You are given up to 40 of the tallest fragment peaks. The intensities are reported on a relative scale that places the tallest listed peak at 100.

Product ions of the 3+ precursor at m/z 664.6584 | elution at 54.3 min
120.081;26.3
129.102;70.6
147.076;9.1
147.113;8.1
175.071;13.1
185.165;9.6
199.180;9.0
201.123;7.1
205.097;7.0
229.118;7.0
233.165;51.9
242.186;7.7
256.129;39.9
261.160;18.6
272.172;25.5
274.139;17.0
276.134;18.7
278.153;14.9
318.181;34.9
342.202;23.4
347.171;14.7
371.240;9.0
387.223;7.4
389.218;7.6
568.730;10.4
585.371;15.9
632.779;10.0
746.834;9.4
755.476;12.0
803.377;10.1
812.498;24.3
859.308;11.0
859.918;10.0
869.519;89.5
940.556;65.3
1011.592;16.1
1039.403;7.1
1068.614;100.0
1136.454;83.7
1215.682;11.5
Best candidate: SSVLIDIKPWDDETDMK, probability 70%; or SSVLLDIKPWDDETDMK, probability 30%
The I/L forms fit the peaks equally well.
Measured neutral mass: 1990.953 Da
Peak identities for the first candidate: 147.113 = y1; 278.153 = y2; 1039.403 = y8; 1136.454 = y9; 568.730 = y9++; 632.779 = y10++; 746.834 = y12++; 803.377 = y13++; 859.918 = y14++; 175.071 = b2; 274.139 = b3; 387.223 = b4; 129.102 = y1-H2O; 256.129 = b3-H2O; 147.076 = a2; 342.202 = internal-LID
Another precursor seems to contribute: IFGAAGGGLTLVPR, charge 2, m/z 664.89; its peaks: 261.160 = b2; 272.172 = y2; 318.181 = b3; 371.240 = y3; 389.218 = b4; 585.371 = y5; 755.476 = y7; 812.498 = y8; 869.519 = y9; 940.556 = y10; 1011.592 = y11; 1068.614 = y12; 1215.682 = y13

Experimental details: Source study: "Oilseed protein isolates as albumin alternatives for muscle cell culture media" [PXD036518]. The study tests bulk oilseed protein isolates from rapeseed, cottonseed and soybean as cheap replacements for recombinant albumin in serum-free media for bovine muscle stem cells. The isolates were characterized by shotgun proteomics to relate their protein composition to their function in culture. Experimental condition: organism: Brassica napus; material: rapeseed protein isolate; extract: alkaline extraction, acid precipitation, soluble at pH 7.2, ultrafiltration 3 kDa. Proteolysis: trypsin. Peptides were fragmented with HCD and the spectra were recorded on Orbitrap Exploris 480.